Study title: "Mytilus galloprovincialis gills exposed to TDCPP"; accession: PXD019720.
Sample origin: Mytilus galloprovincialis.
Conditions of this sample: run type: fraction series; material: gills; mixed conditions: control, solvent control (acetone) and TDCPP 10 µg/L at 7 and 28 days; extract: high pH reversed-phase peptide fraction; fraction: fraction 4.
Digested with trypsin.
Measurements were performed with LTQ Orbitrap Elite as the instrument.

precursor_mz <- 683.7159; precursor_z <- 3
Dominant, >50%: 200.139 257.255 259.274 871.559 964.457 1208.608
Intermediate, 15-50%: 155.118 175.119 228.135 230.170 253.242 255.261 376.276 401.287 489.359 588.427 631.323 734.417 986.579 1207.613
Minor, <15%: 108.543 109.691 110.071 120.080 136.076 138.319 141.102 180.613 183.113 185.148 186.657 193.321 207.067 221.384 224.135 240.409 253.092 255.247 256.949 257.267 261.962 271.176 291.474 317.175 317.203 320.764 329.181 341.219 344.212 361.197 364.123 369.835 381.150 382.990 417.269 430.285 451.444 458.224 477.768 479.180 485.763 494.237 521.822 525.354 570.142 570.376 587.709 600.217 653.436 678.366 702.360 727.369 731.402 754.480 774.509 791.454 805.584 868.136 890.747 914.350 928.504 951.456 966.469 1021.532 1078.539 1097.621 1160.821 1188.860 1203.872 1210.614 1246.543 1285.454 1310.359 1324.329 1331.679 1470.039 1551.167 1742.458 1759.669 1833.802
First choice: NITEGGLIQHDPWVLK[TMT6plex]
P(correct): 99%
Competing matches: none found
Modified residues: a TMT 6/10/11-plex tag on K16 | Elemental formula: C91[13C]4H150N23[15N]O26 | Monoisotopic mass: 2048.1258 Da | Mass error: +0.1 ppm | Bonds covered: 9 of 15 | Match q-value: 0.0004 | Order not fixed by the main ion series: N1-I2, G5-H10
Ions assigned:
| m/z | ion |
|---|---|
| 871.559 | y(5)+ |
| 200.139 | a(2)+ |
| 489.359 | y(2)+ |
| 230.170 | whole tag |
| 376.276 | y(1)+ |
| 588.427 | y(3)+ |
| 228.135 | b(2)+ |
| 986.579 | y(6)+ |
| 110.071 | Imm-H |
| 329.181 | b(3)+ |
| 774.509 | y(4)+ |
| 458.224 | b(4)+ |
| 341.219 | GGLI internal |
| 381.150 | QHD internal |
| 494.237 | IQHD internal |